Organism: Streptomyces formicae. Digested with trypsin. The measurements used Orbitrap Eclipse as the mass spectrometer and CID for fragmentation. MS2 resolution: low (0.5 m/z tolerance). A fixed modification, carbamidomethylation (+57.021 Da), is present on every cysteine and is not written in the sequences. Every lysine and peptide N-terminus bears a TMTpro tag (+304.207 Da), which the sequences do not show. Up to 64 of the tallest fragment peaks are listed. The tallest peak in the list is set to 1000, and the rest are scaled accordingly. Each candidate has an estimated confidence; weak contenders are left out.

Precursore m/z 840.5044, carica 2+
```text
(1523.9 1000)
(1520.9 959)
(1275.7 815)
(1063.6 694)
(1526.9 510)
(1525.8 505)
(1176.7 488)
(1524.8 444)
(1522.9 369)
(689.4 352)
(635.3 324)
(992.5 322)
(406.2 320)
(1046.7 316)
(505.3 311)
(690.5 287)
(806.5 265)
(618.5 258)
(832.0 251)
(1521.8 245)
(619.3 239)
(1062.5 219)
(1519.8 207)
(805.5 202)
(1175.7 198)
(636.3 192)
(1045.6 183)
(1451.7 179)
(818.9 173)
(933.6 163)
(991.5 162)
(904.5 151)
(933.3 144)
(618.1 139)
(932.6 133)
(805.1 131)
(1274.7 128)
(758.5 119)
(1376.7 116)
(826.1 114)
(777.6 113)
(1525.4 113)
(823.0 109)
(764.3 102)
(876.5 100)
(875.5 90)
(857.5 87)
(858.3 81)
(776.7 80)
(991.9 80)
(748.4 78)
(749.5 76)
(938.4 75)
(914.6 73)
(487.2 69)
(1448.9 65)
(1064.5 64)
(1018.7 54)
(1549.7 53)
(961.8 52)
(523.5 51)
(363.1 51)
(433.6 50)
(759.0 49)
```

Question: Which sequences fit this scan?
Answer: TVLASVGLPLSYR
How sure: confident, 99%

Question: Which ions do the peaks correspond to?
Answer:
- y_5, 635.3
- y_7 +GL, 805.5
- y_8 +V, 904.5
- y_9 +S, 991.5
- y_10 +A, 1062.5
- y_11 +L, 1175.7
- y_12 +V, 1274.7
- b_1 +T, 406.2
- b_2 +V, 505.3
- b_3 +L, 618.5
- b_4 +A, 689.4
- b_5 +S, 776.7
- b_6 +V, 875.5
- b_7 +G, 932.6
- b_8 +L, 1045.6
- b_5-H2O, 758.5
- b_6-H2O, 857.5
- b_7-H2O, 914.6